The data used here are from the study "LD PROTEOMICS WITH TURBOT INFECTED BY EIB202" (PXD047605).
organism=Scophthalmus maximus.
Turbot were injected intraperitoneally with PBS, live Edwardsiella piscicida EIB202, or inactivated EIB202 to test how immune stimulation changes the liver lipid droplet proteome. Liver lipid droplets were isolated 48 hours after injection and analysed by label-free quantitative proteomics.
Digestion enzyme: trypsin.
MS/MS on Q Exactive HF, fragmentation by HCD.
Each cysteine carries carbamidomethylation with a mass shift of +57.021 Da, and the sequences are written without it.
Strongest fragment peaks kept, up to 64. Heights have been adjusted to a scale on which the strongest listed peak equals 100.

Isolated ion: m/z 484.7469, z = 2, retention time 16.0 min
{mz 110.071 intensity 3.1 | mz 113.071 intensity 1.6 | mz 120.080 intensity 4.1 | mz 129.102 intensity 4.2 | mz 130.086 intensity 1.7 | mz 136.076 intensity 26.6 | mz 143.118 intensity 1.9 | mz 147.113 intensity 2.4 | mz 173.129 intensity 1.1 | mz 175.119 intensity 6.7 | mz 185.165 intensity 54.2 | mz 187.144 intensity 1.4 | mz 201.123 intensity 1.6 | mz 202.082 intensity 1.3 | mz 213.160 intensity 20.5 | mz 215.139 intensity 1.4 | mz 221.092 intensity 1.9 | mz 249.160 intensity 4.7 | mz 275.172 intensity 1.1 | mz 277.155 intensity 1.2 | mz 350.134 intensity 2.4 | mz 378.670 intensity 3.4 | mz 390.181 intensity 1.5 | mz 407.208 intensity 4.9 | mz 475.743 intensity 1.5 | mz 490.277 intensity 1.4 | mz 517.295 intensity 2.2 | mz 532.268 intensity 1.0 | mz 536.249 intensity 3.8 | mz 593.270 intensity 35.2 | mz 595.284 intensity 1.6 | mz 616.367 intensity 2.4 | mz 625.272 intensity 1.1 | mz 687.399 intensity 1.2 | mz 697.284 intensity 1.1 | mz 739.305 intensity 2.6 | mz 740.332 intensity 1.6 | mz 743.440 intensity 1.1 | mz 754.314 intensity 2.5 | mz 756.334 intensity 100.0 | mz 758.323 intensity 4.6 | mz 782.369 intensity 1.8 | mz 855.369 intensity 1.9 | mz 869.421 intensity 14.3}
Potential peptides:
* VLYGEMTR	99%
Chemical formula: C42H69N11O13S; Calculated mass: 967.4797 Da; Precursor error: -0.5 ppm; Intensity explained: 84%; Bond coverage: 6 of 7; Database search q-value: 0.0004; Neutral mass: 967.479 Da; Order taken from the database: M6-T7
Fragment ions: y1 = 175.119 | y3 = 407.208 | y4 = 536.249 | y5 = 593.270 | y6 = 756.334 | y6^2+ = 378.670 | y7 = 869.421 | b2 = 213.160 | y3-17 = 390.181 | y6-17 = 739.305 | a2 = 185.165 | p-18^2+ = 475.743 | int YG = 221.092 | int LY-28 = 249.160 | int LY = 277.155 | int YGE = 350.134 | imm. Y = 136.076